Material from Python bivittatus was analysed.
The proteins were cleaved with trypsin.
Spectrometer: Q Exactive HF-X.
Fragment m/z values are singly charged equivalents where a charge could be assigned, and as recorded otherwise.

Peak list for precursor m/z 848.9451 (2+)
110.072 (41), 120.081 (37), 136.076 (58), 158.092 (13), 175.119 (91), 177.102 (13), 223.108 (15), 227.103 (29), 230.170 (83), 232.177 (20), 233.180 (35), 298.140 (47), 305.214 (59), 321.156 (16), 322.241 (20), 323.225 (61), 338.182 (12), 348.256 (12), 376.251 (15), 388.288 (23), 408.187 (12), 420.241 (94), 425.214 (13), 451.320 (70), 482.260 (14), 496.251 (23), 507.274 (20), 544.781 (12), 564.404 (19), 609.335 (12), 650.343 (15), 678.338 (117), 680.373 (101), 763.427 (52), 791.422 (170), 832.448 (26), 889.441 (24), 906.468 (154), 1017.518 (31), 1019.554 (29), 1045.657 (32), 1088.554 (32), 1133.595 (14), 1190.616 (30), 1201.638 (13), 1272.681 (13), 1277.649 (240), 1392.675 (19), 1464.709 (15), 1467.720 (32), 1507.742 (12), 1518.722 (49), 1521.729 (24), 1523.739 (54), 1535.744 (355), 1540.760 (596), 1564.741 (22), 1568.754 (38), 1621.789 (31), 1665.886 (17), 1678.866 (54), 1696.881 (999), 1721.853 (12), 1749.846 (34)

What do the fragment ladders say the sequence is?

The precursor has m/z 848.9451 and charge 2+, which gives a neutral mass of 1695.876 Da.

y-ion ladder, read starting at the C-terminus, from H2O plus a proton (19.018):
y1 175.119: +156.101 = R
y2 338.182: +163.063 = Y
y3 425.214: +87.032 = S
y4 496.251: +71.037 = A
y5 609.335: +113.084 = L/I
y6 680.373: +71.038 = A
y8 906.468: +226.095 = a gap consistent with E + P
y9 1019.554: +113.086 = L/I
y10 1133.595: +114.041 = N
y11 1190.616: +57.021 = G
y12 1277.649: +87.033 = S
From the final y ion to the full peptide (MH+): 419.23 = D with the terminal +304.21

Starting from a proton (1.007), the b series reads from the N-terminus:
b1 420.241: +419.234 = D with the terminal +304.21
b2 507.274: +87.033 = S
b4 678.338: +171.064 = a gap consistent with G + N
b5 791.422: +113.084 = L/I
b7 1017.518: +226.096 = a gap consistent with E + P
b8 1088.554: +71.036 = A
b9 1201.638: +113.084 = L/I
b10 1272.681: +71.043 = A
From the last b ion up to MH+ less water: 406.19 = a stretch that the mass alone does not identify

That gives [+304.2071]-DSGNL[226.096 Da]ALASYR; these steps do not settle the rest. Each L may be isoleucine.

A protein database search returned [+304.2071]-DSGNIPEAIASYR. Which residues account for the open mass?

PE weighs 226.095, for the gap of 226.096.
Whole peptide: calculated 1695.875 Da, measured 1695.876.

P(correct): 99%
Peak assignments: 1696.881: prec; 1277.649: y12; 791.422: b5; 906.468: y8; 678.338: b4; 680.373: y6; 420.241: b1; 175.119: y1; 305.214: cleaved tag; 136.076: immonium Y; 763.427: a5; 298.140: internal PEA; 1088.554: b8; 1017.518: b7; 1190.616: y11; 1019.554: y9; 889.441: y8-NH3; 496.251: y4; 507.274: b2; 321.156: y2-NH3; 650.343: a4; 482.260: internal PEAIA; 1133.595: y10; 1201.638: b9; 425.214: y3; 158.092: y1-NH3; 1272.681: b10; 408.187: y3-NH3; 338.182: y2; 609.335: y5